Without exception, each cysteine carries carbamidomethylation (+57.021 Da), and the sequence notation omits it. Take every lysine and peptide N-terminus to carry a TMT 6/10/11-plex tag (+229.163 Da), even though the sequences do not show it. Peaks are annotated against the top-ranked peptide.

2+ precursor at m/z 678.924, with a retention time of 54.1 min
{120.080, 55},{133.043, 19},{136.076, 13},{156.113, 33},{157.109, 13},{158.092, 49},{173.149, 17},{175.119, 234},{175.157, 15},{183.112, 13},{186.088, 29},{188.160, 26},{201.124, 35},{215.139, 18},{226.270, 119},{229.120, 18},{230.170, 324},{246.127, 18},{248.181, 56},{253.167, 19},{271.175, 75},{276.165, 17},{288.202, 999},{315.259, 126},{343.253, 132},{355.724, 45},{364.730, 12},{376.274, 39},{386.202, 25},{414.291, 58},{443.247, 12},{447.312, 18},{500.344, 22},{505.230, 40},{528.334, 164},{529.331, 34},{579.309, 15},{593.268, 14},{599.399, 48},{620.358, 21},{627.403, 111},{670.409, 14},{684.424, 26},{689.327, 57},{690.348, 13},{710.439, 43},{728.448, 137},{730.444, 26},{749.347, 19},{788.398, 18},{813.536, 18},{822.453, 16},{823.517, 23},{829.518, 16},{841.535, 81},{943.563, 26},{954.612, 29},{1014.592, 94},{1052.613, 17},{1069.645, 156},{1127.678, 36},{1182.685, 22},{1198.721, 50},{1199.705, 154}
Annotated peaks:
175.119: y1 +R
288.202: y2 +L
730.444: y6
829.518: y7 +V
943.563: y8 +N
1014.592: y9 +A
343.253: b1 +I
414.291: b2 +A
528.334: b3 +N
627.403: b4 +V
728.448: b5 +T
841.535: b6 +L
954.612: b7 +I
1069.645: b8 +D
157.109: y1-H2O
158.092: y1-NH3
271.175: y2-NH3
386.202: y3-NH3
710.439: b5-H2O
823.517: b6-H2O
1052.613: b8-NH3
315.259: a1
500.344: a3
813.536: a6
670.409: prec-NH3(2+)
183.112: internal VT-H2O
186.088: internal AN
201.124: internal VT
215.139: internal TL
229.120: internal ID
443.247: internal TLID
230.170: whole tag
Rank 1: IANVTLIDLR
Estimated probability: 0.99
Modifications: only the fixed ones; Monoisotopic mass: 1355.8339 Da; Share of listed intensity explained: 74%; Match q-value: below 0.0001; Taxon: Homo sapiens; Observed mass: 1355.833 Da

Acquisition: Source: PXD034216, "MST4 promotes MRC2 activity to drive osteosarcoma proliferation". organism=Homo sapiens. Recorded for this sample: strain: SaOS-2; material: osteosarcoma cells; tmt mix: MST4 overexpression and empty vector control, three replicates each. The digesting enzyme was trypsin. Fragment spectra were generated by HCD and measured on Orbitrap Fusion.